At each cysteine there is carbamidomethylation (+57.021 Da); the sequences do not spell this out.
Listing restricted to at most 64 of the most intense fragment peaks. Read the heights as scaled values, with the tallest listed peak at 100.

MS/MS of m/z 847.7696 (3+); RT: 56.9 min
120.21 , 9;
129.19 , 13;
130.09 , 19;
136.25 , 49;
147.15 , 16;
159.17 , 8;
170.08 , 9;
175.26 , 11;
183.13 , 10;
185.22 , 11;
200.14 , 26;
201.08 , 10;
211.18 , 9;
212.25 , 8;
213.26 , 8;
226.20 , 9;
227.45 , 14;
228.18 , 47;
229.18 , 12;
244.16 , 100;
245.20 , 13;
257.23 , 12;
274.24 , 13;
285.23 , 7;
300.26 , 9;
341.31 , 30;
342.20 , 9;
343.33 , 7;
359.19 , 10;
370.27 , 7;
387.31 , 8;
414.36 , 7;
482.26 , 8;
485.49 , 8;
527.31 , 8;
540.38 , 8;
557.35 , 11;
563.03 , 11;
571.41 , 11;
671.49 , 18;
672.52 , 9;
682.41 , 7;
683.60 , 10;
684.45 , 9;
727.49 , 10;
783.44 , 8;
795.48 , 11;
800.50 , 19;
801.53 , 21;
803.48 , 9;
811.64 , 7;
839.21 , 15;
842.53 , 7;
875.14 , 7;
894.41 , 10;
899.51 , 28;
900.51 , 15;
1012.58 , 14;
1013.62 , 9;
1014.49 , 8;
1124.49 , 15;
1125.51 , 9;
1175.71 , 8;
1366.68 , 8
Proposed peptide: STNHQNLVDDIEYLVENGIIVR (prob. 0.99)
Mods: none
Chemical formula: C110H177N31O38
Mass error: -0.0 ppm
Bonds covered: 13 of 21
Neutral mass: 2540.287 Da
Order not shown by the fragments: S1-N6, I11-E12, G18-I19
Peaks accounted for:
- imm Y, 136.25
- y1+, 175.26
- y2-NH3+, 257.23
- y2+, 274.24
- y3-NH3+, 370.27
- y3+, 387.31
- y4-H2O+, 482.26
- y5-NH3+, 540.38
- y5+, 557.35
- b10++, 563.03
- y6+, 671.49
- y6+ 13C, 672.52
- b6+, 682.41
- y7-NH3+, 783.44
- b7+, 795.48
- y7+, 800.50
- b8+, 894.41
- y8+, 899.51
- y8+ 13C, 900.51
- y9+, 1012.58
- y9+ 13C, 1013.62
- b10+, 1124.49
- b10+ 13C, 1125.51
- y10+, 1175.71
- b12+, 1366.68

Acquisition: Sample source (organism): Flavobacterium sp. 316. Cultures in Minimal A medium (glucose) with 1.4 mM or 50 µM KH2PO4, harvested mid-exponential (~18 h); tryptic peptides, nanoLC reversed phase C18 (PepMap), Orbitrap Fusion, HCD with ion trap MS2, label-free quantification (MaxQuant). Sample details: strain: DSM2064 (UW101); treatment: phosphate replete; dose: 1.4 mM KH2PO4; medium: Minimal A medium with glucose. Digestion protease: trypsin. Tandem mass spectra were obtained on Orbitrap Fusion ETD. Expect fragment mass errors of up to 0.5 m/z.